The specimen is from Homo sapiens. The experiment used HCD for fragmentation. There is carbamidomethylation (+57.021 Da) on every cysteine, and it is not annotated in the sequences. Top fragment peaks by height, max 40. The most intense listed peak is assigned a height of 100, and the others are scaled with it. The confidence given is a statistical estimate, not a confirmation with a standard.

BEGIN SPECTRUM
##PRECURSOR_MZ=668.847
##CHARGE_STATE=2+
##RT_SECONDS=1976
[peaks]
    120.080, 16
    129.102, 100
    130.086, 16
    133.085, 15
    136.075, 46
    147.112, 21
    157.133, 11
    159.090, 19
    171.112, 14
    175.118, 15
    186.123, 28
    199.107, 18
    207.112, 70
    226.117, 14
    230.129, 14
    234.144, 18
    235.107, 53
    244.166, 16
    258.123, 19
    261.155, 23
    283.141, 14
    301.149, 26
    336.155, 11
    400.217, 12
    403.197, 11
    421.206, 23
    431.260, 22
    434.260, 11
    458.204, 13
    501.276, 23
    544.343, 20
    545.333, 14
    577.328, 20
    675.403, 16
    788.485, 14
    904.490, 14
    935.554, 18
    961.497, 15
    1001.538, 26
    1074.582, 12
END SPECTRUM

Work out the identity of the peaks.
m/z 147.112: y1
m/z 261.155: y2
m/z 431.260: y4
m/z 544.343: y5
m/z 904.490: y8
m/z 1001.538: y9
m/z 501.276: y9++
m/z 235.107: b2
m/z 336.155: b3
m/z 129.102: y1-H2O
m/z 130.086: y1-NH3
m/z 207.112: a2
m/z 458.204: internal PTCV
m/z 136.075: imm(Y)

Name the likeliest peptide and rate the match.
AYTPTCVIGLNK - near certain, 99%

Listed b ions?
b2 and b3.

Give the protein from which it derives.
26S proteasome non-ATPase regulatory subunit 1 (PSMD1, Q99460), residues 782 to 793.

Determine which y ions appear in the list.
y1, y2, y4, y5, y8 and y9.

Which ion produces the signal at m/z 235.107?
You are looking at b2 at m/z 235.107, which corresponds to the first 2 residues (AY), charge 1+.